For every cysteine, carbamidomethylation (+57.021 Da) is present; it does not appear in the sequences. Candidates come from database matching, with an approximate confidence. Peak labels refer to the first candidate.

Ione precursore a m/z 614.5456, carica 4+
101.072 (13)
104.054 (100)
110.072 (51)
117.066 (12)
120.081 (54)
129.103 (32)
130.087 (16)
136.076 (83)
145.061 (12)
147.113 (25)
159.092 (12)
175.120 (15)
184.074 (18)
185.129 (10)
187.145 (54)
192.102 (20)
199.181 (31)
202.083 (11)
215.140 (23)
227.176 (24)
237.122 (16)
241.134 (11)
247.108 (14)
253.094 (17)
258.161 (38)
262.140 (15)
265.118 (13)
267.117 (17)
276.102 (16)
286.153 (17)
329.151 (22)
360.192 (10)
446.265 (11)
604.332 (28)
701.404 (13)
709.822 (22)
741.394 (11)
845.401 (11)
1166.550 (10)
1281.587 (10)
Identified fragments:
ion	m/z
imm M	104.05
imm H	110.07
a2	117.07
imm F	120.08
y1-H2O	129.10
y1-NH3	130.09
imm Y	136.08
b2	145.06
y1	147.11
internal LA	185.13
internal TI-CO	187.15
internal IL-CO	199.18
internal TI	215.14
internal IL	227.18
internal YT-CO	237.12
internal YT-H2O	247.11
internal HD	253.09
y2	262.14
internal YT	265.12
b3	276.10
y4	446.27
y6	604.33
y12++	709.82
y7	741.39
y15++	845.40
y10	1166.55
y11	1281.59
Peptide call: SGMYTILATVHDYDFHGTALDK
Conf.: 0.99
Could also be: none close
PTMs: none
Calculated monoisotopic mass: 2454.1526 Da
Share of listed intensity explained: 77%
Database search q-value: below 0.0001
Taxon: Neurospora crassa
Observed mass: 2454.153 Da
Order not shown by the fragments: S1-G2, Y4-L7, A8-V10, Y13-F15, G17-T18, A19-L20

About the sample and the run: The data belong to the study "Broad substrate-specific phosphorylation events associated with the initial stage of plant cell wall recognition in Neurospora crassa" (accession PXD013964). organism=Neurospora crassa. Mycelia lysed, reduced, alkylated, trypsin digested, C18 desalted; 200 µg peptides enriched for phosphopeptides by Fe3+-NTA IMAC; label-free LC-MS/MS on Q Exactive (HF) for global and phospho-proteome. Sample conditions: strain: FGSC 2489; genotype: wild type; medium: Vogel's salts, pre-grown on 2% sucrose; treatment: D-xylose; dose: 2 mM; time: 2 minute. Digestion enzyme: trypsin.